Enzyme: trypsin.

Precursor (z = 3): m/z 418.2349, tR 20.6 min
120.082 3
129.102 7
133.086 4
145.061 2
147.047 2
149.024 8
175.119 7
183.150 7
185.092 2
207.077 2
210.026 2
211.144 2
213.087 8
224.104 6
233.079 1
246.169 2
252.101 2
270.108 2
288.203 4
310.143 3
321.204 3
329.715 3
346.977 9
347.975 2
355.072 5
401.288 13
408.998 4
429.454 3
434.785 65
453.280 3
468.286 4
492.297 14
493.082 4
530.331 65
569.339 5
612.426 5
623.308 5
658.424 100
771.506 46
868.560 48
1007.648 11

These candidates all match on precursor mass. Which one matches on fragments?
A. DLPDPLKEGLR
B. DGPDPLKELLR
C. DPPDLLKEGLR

DGPDPLKELLR, listed as B.

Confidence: almost certain, 99%
Explained peaks: 175.119: y1; 288.203: y2; 401.288: y3; 530.331: y4; 658.424: y5; 329.715: y5^2+; 771.506: y6; 868.560: y7; 434.785: y7^2+; 492.297: y8^2+; 569.339: y10^2+; 270.108: b3; 321.204: y5-NH3^2+; 252.101: b3-H2O; 145.061: a2; 183.150: PL-CO internal; 185.092: PD-CO internal; 211.144: PL internal; 213.087: PD internal